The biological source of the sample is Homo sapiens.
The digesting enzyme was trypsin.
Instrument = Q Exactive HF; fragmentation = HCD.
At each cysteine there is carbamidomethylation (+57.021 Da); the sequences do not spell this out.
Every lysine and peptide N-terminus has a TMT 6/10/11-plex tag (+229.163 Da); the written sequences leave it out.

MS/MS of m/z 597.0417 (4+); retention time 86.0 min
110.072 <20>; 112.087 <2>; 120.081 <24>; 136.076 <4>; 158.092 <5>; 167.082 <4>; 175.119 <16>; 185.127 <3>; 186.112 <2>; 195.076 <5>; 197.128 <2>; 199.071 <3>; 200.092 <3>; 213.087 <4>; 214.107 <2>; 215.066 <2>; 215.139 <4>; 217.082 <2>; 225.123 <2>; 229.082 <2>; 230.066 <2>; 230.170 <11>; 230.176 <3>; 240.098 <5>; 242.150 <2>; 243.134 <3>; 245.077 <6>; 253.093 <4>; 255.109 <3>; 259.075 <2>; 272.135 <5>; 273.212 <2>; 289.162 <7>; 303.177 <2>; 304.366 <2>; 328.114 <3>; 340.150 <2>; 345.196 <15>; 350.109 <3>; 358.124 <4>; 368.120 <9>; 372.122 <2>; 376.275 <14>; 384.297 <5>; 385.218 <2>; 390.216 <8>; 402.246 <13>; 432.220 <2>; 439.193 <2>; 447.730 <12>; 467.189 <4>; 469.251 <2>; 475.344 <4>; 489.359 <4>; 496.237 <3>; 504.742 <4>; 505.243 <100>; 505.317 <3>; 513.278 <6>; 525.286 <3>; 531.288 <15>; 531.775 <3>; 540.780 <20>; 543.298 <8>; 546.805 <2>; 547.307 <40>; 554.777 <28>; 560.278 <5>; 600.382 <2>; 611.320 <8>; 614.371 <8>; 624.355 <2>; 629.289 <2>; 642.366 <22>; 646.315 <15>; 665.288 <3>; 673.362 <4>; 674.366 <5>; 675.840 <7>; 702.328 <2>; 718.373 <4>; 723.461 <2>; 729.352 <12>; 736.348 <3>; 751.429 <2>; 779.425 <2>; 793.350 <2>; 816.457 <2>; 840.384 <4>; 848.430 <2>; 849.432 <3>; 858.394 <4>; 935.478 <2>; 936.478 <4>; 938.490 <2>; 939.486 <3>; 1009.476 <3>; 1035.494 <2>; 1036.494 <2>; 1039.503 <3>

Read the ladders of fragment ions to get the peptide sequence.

The precursor ion at m/z 597.0417 carries charge 4+, so its neutral mass is 2384.138 Da.

y ladder from the C-terminus, baseline water + proton = 19.018:
y1 175.119: +156.101 = R
y2 289.162: +114.043 = N
y3 402.246: +113.084 = L/I
y4 531.288: +129.042 = E
y5 646.315: +115.027 = D
y6 793.350: +147.035 = M(+15.99)
Last y ion to whole peptide (MH+): 1591.79 = a gap of unknown composition

b series read N-terminus first; origin at a proton (1.007):
b1 345.196: +344.189 = D with the terminal +229.16
b3 543.298: +198.102 = possibly P + T (order not shown)
b4 642.366: +99.068 = V
b5 779.425: +137.059 = H
b7 1009.476: +230.051 = possibly D + D

Between the cleavages of b 1009.476 and y 793.350, by the precursor mass: 583.33 = a gap of unknown composition

Putting the steps together: D[198.102]VH[230.051][583.33]M(ox)DELNR. This is not a full sequence. Read L as L or I.

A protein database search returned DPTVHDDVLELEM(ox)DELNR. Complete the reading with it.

The gap of 198.102 is PT, calculated 198.100.
The gap of 230.051 is DD, calculated 230.054.
The gap of 583.33 is VLELE, calculated 583.322.
Total: 2384.137 Da calculated, 2384.138 Da from the precursor.

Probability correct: 0.99
Identified fragments: 175.119 -> y1 | 289.162 -> y2 | 402.246 -> y3 | 531.288 -> y4 | 646.315 -> y5 | 793.350 -> y6 | 345.196 -> b1 | 543.298 -> b3 | 642.366 -> b4 | 779.425 -> b5 | 390.216 -> b5^2 | 447.730 -> b6^2 | 1009.476 -> b7 | 505.243 -> b7^2 | 554.777 -> b8^2 | 611.320 -> b9^2 | 675.840 -> b10^2 | 158.092 -> y1-17 | 272.135 -> y2-17 | 385.218 -> y3-17 | 513.278 -> y4-18 | 629.289 -> y5-17 | 729.352 -> y6-64 | 858.394 -> y7-64 | 525.286 -> b3-18 | 624.355 -> b4-18 | 496.237 -> b7-18^2 | 614.371 -> a4 | 751.429 -> a5 | 215.139 -> int(LE-28) | 217.082 -> int(DE-28) | 225.123 -> int(LE-18) | 243.134 -> int(LE) | 245.077 -> int(DE) | 253.093 -> int(HD) | 368.120 -> int(HDD) | 467.189 -> int(VHDD) | 665.288 -> int(PTVHDD) | 110.072 -> imm. H | 112.087 -> imm. R-17 | 230.170 -> tag ion